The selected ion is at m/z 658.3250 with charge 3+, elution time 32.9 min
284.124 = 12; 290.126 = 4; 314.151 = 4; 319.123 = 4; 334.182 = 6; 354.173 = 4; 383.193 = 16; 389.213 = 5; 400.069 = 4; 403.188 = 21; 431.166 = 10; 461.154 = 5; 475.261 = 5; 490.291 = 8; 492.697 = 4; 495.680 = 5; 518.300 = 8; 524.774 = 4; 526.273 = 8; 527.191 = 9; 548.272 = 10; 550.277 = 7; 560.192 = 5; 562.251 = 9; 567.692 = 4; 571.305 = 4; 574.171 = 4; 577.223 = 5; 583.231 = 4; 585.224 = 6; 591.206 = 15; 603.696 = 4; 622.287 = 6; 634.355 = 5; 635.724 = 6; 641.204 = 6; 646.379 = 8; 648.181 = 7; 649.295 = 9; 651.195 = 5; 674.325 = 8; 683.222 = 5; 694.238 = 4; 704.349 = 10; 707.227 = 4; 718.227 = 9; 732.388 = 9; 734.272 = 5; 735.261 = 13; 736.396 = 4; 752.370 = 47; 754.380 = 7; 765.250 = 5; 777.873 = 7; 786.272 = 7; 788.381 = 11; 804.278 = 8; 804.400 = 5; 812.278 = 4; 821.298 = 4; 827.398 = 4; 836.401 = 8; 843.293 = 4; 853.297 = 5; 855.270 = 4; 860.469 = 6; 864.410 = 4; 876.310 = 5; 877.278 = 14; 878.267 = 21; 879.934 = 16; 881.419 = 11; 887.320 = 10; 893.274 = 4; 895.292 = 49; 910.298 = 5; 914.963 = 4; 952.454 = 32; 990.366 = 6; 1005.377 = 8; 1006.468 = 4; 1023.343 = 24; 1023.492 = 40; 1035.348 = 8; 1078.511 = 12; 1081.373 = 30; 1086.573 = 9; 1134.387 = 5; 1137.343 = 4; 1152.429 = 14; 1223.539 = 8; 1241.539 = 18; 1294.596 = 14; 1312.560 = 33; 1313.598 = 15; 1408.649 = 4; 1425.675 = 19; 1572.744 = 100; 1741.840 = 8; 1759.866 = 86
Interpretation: DVSVFLAW(diox)AAEPEHDVR, probability 0.90
Modifications: dioxidation on W8 | Calculated monoisotopic mass: 1971.9327 Da | Explained intensity: 37% | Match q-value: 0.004 | Neutral mass: 1971.953 Da
Fragment matches:
284.12  b3-H2O
383.19  b4-H2O
389.21  y3
526.27  y4
548.27  b5
704.35  y12-H2O^2
732.39  b7
752.37  y6
777.87  y13-H2O^2
827.40  y14-H2O^2
836.40  y14^2
879.93  y15^2
881.42  y7
952.45  y8
1006.47  y9-NH3
1023.49  y9
1223.54  y10-H2O
1241.54  y10
1294.60  y11-H2O
1408.65  y12-NH3
1425.68  y12
1572.74  y13
1741.84  y15-NH3

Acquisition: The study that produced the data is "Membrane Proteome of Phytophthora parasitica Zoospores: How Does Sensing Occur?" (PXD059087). The biological material was derived from Phytophthora nicotianae. Sample conditions: material: zoospore flagella membrane fraction; time: zoospore stage; medium: V8 liquid medium, then 2% water agar for 7 days, zoospores released in water; extract: membrane-enriched (Mem-PER), SDS-PAGE gel band in-gel tryptic digest. The protease here was trypsin. Mass spectrometer used: timsTOF Pro.